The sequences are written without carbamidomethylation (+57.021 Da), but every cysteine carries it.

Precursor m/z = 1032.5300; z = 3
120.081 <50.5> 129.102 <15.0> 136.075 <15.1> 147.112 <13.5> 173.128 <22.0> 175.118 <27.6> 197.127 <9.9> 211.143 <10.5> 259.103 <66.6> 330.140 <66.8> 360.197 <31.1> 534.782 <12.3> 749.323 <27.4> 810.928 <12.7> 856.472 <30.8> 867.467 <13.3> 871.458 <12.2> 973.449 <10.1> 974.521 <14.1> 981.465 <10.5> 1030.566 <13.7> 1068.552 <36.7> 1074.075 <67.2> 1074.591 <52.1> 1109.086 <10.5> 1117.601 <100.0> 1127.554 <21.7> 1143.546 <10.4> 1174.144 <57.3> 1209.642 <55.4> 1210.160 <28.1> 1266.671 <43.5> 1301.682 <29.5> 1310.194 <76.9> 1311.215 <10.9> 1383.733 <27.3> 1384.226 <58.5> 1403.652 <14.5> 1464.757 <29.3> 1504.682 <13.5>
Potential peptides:
#1 (+43.01)-TGGAFSNALSSLNVLRPGEIPDAAFIHAAR (very strong, 99%)
Modified residues: carbamylation on the N-terminus
Calculated monoisotopic mass: 3094.5948 Da
Bonds covered: 15 of 29
Source protein: PAX3- and PAX7-binding protein 1 (PAXBP1, Q9Y5B6)
Taxon: Homo sapiens
Neutral mass: 3094.568 Da
Matched peaks: 1117.601 -> y_21^2 | 1310.194 -> y_25^2 | 1074.075 -> y_20^2 | 330.140 -> b_4 | 259.103 -> b_3 | 1384.226 -> y_26^2 13C | 1174.144 -> y_22^2 | 1209.642 -> y_23^2 | 120.081 -> immonium F | 1266.671 -> y_24^2 | 1068.552 -> y_10 | 856.472 -> y_8 | 1301.682 -> y_25-17^2 | 1464.757 -> y_14 | 175.118 -> y_1 | 749.323 -> b_8 | 1383.733 -> y_26^2 | 1030.566 -> y_19^2 | 867.467 -> y_16^2 | 810.928 -> y_15^2 | 534.782 -> y_10^2 | 211.143 -> int(IP) | 1109.086 -> y_21-17^2

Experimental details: Species sampled: Homo sapiens. Sample conditions: run type: fraction series; strain: HEK293; material: cells; dose: 1 mg peptide; fraction: 03. Peptides were produced with trypsin as the protease. Which fragmentation method? HCD.